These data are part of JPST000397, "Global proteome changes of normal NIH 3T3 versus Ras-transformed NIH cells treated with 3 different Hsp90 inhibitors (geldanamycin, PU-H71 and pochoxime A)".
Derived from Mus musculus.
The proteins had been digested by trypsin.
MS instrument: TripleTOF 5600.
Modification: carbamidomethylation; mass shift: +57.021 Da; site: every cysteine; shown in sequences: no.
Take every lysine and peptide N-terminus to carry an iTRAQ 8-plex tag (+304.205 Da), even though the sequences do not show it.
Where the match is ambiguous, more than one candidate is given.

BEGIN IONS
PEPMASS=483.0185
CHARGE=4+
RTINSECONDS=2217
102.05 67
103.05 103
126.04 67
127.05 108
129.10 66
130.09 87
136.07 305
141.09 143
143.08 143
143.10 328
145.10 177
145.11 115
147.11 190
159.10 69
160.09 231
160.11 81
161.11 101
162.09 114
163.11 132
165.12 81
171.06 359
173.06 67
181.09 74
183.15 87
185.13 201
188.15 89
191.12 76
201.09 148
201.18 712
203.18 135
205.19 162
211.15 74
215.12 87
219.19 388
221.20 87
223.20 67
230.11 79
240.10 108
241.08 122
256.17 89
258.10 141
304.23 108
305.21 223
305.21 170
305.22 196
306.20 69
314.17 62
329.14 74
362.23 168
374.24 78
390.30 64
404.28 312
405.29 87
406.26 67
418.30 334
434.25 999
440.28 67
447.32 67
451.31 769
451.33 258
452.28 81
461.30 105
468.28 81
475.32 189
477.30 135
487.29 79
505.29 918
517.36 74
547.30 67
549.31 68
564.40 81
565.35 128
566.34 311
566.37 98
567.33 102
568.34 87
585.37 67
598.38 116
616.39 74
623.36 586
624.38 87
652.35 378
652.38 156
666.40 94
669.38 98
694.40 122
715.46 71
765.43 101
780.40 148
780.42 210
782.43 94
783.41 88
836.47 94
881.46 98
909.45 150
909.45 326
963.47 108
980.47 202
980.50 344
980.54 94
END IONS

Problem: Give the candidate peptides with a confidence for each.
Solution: EAFQEALAAAGDK, probability 99%

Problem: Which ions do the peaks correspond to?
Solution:
m/z 305.21: whole tag
m/z 329.14: int QEA
m/z 406.26: a1
m/z 434.25: b1
m/z 451.31: y1
m/z 477.30: a2
m/z 487.29: b2-H2O
m/z 505.29: b2
m/z 549.31: y2-NH3
m/z 566.34: y2
m/z 623.36: y3
m/z 652.35: b3
m/z 694.40: y4
m/z 765.43: y5
m/z 780.42: b4
m/z 836.47: y6
m/z 881.46: a5
m/z 909.45: b5
m/z 963.47: b6-NH3
m/z 980.50: b6

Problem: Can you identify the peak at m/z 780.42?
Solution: m/z 780.42 = b4; the first 4 residues (EAFQ), charge 1+.

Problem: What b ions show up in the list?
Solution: b1, b2, b3, b4, b5 and b6.